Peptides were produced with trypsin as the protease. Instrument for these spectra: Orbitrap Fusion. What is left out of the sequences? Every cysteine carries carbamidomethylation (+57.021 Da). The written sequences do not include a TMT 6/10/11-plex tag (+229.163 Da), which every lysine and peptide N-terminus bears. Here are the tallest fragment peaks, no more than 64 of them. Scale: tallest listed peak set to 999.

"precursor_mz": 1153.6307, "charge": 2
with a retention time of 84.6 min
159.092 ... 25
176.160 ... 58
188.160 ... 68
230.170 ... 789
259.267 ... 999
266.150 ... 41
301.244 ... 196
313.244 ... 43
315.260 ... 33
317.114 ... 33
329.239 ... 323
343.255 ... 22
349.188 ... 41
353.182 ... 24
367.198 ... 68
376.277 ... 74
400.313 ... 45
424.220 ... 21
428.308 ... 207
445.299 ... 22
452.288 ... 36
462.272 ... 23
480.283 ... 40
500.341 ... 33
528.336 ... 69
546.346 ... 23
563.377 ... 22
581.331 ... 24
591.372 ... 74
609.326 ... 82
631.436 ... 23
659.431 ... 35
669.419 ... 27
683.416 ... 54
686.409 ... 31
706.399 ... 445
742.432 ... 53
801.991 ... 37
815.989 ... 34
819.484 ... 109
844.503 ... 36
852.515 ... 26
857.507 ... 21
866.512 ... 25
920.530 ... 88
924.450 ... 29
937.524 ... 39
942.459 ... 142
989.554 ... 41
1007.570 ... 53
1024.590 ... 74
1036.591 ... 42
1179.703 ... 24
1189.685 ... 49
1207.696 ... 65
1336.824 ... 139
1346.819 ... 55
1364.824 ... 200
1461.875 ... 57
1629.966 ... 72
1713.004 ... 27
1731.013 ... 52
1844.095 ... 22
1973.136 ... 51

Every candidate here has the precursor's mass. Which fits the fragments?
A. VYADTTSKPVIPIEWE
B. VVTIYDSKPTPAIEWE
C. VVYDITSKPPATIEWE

Option C, VVYDITSKPPATIEWE.

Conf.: probable
Interpreted peaks: immonium W at 159.092; whole tag at 230.170; internal PPA at 266.150; a_1 at 301.244; b_1 at 329.239; internal PPAT at 367.198; a_2 at 400.313; b_2 at 428.308; internal SK at 445.299; internal PPATI at 480.283; internal TSK-H2O at 528.336; internal TSK at 546.346; a_3 at 563.377; b_3 at 591.372; internal PPATIE at 609.326; internal ITSK at 659.431; b_4 at 706.399; b_5 at 819.484; b_6 at 920.530; y_8-H2O at 924.450; y_8 at 942.459; b_7-H2O at 989.554; b_7 at 1007.570; a_8 at 1336.824; b_8-H2O at 1346.819; b_8 at 1364.824; b_9 at 1461.875; b_11 at 1629.966; b_12-H2O at 1713.004; b_12 at 1731.013; b_13 at 1844.095; b_14 at 1973.136